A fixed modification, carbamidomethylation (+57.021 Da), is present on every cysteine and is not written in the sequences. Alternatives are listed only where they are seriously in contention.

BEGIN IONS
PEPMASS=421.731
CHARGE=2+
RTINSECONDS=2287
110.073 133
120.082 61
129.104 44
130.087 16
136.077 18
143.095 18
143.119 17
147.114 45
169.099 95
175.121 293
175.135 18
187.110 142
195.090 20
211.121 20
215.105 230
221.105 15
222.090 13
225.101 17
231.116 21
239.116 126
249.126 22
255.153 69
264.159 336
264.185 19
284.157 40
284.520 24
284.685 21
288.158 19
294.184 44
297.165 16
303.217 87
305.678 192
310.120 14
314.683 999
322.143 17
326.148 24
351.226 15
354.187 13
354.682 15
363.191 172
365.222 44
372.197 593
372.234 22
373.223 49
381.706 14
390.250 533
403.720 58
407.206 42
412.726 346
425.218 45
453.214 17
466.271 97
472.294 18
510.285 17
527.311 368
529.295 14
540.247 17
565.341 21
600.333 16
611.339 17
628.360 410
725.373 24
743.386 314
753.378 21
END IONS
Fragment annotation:
| m/z | ion |
|---|---|
| 110.073 | imm H |
| 175.121 | y1 |
| 187.110 | a2 |
| 211.121 | int TH-CO |
| 215.105 | b2 |
| 221.105 | int TH-H2O |
| 225.101 | int HS |
| 239.116 | int TH |
| 255.153 | y4-H2O(2+) |
| 264.159 | y4(2+) |
| 288.158 | a3 |
| 303.217 | y2 |
| 305.678 | y5-H2O(2+) |
| 314.683 | y5(2+) |
| 326.148 | int THS |
| 363.191 | y6-H2O(2+) |
| 372.197 | y6(2+) |
| 373.223 | y3-NH3 |
| 390.250 | y3 |
| 412.726 | parent-H2O(2+) |
| 425.218 | a4 |
| 453.214 | b4 |
| 510.285 | y4-NH3 |
| 527.311 | y4 |
| 540.247 | b5 |
| 628.360 | y5 |
| 725.373 | y6-H2O |
| 743.386 | y6 |
First choice: VDTHSKR 99%
PTMs: none; Protein match: Vimentin (VIM, P08670); Residues: 434-440; Measured neutral mass: 841.447 Da; Order taken from the database: none

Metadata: The sample analysed here came from Homo sapiens. How were the ions fragmented? By HCD.